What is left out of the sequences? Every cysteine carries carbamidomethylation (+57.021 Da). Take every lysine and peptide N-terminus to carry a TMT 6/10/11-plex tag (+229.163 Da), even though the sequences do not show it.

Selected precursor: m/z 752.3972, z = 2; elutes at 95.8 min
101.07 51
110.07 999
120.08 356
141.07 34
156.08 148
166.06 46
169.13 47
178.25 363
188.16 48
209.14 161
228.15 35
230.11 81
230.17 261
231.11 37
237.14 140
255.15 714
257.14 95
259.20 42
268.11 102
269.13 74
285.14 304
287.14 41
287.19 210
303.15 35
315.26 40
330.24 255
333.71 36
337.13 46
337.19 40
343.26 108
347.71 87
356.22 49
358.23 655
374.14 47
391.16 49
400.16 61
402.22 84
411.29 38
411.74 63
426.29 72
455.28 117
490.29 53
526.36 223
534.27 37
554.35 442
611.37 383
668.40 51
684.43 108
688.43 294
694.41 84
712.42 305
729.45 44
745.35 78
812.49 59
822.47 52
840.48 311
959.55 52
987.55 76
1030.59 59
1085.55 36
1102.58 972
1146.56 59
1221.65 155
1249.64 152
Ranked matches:
* GAPVGTQFDFHV	0.99
Formula: C67[13C]4H103N16[15N]O19; Calculated monoisotopic mass: 1502.7721 Da; Share of listed intensity explained: 78%; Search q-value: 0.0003; Neutral mass: 1502.780 Da; Specificity: one end was not made by the enzyme; Residues whose order the peaks leave open: H11-V12
Fragment ions: immonium Q (101.07), immonium H (110.07), immonium F (120.08), internal TQ (230.11), cleaved tag (230.17), y2-H2O (237.14), y2 (255.15), internal FH-CO (257.14), a1 (259.20), internal GTQ-H2O (269.13), internal FH (285.14), internal GTQ (287.14), b1 (287.19), a2 (330.24), b2 (358.23), internal QFD (391.16), internal DFH (400.16), y3 (402.22), b3 (455.28), a4 (526.36), b4 (554.35), b5 (611.37), a6 (684.43), b6-H2O (694.41), b6 (712.42), a7 (812.49), b7-H2O (822.47), b7 (840.48), a8 (959.55), b8 (987.55), b9-NH3 (1085.55), b9 (1102.58), y10 (1146.56), a10 (1221.65), b10 (1249.64)

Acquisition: The origin of the sample is Desulfitobacterium hafniense DCB-2. Experimental condition: strain: DCB-2; material: cells; extract: OFF-Gel peptide fraction; fraction: 05. Proteins were subjected to digestion with trypsin. Which instrument and fragmentation? Orbitrap Fusion Lumos and HCD.